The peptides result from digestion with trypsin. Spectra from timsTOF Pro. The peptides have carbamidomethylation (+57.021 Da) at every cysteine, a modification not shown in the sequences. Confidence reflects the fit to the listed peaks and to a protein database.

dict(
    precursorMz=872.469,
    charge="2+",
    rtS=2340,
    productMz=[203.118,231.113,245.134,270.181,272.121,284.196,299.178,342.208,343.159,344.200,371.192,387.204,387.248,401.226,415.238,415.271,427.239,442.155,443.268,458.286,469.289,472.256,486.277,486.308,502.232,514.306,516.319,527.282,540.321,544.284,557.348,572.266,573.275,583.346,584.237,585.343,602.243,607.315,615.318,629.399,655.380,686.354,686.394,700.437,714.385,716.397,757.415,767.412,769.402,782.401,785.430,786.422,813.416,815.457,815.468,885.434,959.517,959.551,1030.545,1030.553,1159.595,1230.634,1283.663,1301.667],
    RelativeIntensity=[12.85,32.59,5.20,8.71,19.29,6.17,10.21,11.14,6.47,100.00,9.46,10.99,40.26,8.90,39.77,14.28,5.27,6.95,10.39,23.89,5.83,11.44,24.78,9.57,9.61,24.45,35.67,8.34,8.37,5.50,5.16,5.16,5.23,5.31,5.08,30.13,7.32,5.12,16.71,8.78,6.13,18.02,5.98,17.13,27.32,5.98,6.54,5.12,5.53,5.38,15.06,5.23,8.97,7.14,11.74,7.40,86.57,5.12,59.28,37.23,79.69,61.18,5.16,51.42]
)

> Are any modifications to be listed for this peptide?
No modification to report.

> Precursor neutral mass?
Mass (neutral) 1742.923 Da, computed as (m/z − 1.00728) × 2.

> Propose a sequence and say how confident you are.
VMLVAAEASGDALGAGLAK
Confidence: 99%

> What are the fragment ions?
516.32 (y6), 629.40 (y7), 700.44 (y8), 815.46 (y9), 959.52 (y11), 1030.55 (y12), 1159.60 (y13), 1230.63 (y14), 1301.67 (y15), 757.42 (y17²⁺), 344.20 (b3), 443.27 (b4), 514.31 (b5), 585.34 (b6), 714.39 (b7), 785.43 (b8), 1283.66 (y15-H2O), 767.41 (b8-H2O), 203.12 (a2), 415.27 (a4), 486.31 (a5), 557.35 (a6), 686.39 (a7), 245.13 (int(ML)), 284.20 (int(LVA)), 343.16 (int(AAEA)), 371.19 (int(VAAE)), 415.24 (int(MLVA))

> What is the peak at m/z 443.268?
You are looking at b4 at m/z 443.268, which corresponds to the first 4 residues (VMLV), charge 1+.

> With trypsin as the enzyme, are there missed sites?
No.

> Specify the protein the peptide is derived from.
Lipid-A-disaccharide synthase (lpxB, A0A0H3C7X4), residues 11 to 29.

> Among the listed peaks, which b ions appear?
b3, b4, b5, b6, b7 and b8.